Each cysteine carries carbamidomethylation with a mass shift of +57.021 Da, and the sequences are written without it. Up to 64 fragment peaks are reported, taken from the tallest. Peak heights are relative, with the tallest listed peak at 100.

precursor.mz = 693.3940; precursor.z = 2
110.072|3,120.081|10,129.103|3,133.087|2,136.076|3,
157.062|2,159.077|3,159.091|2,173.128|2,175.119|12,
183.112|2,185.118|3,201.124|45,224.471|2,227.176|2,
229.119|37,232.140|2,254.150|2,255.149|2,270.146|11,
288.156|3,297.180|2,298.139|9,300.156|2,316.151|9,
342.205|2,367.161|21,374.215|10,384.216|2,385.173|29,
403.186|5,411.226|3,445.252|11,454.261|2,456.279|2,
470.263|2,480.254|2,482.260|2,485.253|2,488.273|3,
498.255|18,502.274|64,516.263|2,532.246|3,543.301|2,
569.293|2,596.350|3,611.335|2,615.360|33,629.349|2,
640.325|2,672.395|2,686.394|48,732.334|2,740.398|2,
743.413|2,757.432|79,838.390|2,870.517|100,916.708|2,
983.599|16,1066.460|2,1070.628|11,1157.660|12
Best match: DLSSILAALGAAQR 0.99
Modified residues: none
Molecular formula: C59H104N18O20
Mass error: +4.3 ppm
Share of listed intensity explained: 83%
Observed mass: 1384.773 Da
Residues whose order the peaks leave open: D1-L2, A12-Q13
Labelled peaks: 175.119 [y1]; 201.124 [a2]; 227.176 [internal IL]; 229.119 [b2]; 288.156 [a3]; 298.139 [b3-H2O]; 316.151 [b3]; 374.215 [y3]; 385.173 [b4-H2O]; 403.186 [b4]; 445.252 [y4]; 485.253 [y5-NH3]; 488.273 [a5]; 498.255 [b5-H2O]; 502.274 [y5]; 516.263 [b5]; 611.335 [b6-H2O]; 615.360 [y6]; 629.349 [b6]; 686.394 [y7]; 740.398 [y8-NH3]; 757.432 [y8]; 870.517 [y9]; 983.599 [y10]; 1070.628 [y11]; 1157.660 [y12]

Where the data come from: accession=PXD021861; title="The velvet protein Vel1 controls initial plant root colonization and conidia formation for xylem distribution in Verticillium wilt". The sample analysed here came from Verticillium dahliae JR2. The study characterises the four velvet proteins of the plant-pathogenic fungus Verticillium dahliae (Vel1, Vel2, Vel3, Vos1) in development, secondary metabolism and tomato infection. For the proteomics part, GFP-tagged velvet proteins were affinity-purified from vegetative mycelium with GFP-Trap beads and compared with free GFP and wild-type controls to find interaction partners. The sample: strain: JR2; material: mycelium; medium: potato dextrose medium; time: 72 h growth; extract: GFP-Trap affinity pull-down. Protein cleavage by trypsin. The mass spectrometer was Q Exactive HF. Note that fragments of known charge are reported as if singly charged.